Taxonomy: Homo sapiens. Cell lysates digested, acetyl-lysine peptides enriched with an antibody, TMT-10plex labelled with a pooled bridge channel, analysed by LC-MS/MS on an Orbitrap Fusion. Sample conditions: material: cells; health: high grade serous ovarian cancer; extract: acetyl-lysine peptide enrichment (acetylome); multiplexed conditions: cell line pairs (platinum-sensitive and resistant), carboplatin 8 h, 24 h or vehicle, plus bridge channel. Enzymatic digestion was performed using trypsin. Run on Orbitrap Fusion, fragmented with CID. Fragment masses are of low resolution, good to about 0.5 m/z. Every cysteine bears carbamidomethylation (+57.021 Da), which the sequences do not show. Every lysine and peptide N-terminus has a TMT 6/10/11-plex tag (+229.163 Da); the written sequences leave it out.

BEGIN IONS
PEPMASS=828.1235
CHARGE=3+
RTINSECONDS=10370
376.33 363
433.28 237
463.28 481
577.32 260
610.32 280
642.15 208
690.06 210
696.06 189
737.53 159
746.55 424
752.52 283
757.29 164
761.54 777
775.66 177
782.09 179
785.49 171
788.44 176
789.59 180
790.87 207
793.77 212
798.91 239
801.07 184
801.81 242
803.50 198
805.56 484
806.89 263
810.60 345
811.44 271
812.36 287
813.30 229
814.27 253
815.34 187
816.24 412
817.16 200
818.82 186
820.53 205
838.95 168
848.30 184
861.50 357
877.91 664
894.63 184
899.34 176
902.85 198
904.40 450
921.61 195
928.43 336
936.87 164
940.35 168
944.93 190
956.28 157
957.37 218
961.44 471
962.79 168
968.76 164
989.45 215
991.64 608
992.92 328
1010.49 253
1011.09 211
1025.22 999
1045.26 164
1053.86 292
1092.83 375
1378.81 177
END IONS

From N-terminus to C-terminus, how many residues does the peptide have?
Residues: 19.

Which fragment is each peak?
761.54,y13^2
991.64,y7
463.28,y2
961.44,b6
746.55,b12^2
1092.83,b7
376.33,y1
928.43,y16^2 or b16-H2O^2
610.32,y3 or y9^2
1010.49,b17^2
690.06,b11^2
820.53,y5
803.50,b13^2 or y5-NH3
696.06,y12^2
1378.81,b11
1045.26,b18-H2O^2
737.53,b12-H2O^2

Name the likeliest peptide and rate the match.
WVLYGLMGGGDINGPLFSK - very high, 99%

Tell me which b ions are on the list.
b6, b7, b11, b12 and b17.

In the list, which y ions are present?
y1, y2, y5, y7, y12 and y13.